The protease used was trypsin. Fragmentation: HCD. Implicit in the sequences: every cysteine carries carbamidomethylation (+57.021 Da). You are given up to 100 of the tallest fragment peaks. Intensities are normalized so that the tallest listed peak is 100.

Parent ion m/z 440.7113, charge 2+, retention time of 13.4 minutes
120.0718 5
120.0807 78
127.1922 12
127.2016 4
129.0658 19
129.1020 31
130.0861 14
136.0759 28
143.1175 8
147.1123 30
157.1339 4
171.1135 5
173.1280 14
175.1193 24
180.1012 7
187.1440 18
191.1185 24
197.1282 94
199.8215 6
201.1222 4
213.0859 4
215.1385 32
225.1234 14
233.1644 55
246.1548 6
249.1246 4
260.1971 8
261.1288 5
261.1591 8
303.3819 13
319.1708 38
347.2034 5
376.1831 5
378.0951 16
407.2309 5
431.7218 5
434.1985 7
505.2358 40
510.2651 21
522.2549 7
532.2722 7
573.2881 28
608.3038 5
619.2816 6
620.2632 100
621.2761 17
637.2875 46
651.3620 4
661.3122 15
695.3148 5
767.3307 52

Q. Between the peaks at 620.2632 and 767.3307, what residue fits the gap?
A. That is a gap of 147.0675, so it matches phenylalanine (F) (residue mass 147.0684).

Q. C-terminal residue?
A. The residue is arginine (R).

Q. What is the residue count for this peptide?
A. 8 amino acid residues.

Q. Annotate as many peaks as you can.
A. 175.1193 y1+, 319.1708 y3+, 434.1985 y4+, 505.2358 y5+, 620.2632 y6+, 767.3307 y7+, 261.1591 b2+, 376.1831 b3+, 233.1644 a2+, 120.0807 Imm-F

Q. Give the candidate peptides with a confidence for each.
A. IFDAN[+0.9840]GSR [almost certain, 99%]

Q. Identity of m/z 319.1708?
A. m/z 319.1708 = y3+; the last 3 residues (GSR), charge 1+.

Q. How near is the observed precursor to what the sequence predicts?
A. Expected m/z 440.7116; deviation -0.7 ppm.

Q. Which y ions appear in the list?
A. y1, y3, y4, y5, y6 and y7.

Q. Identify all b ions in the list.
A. b2 and b3.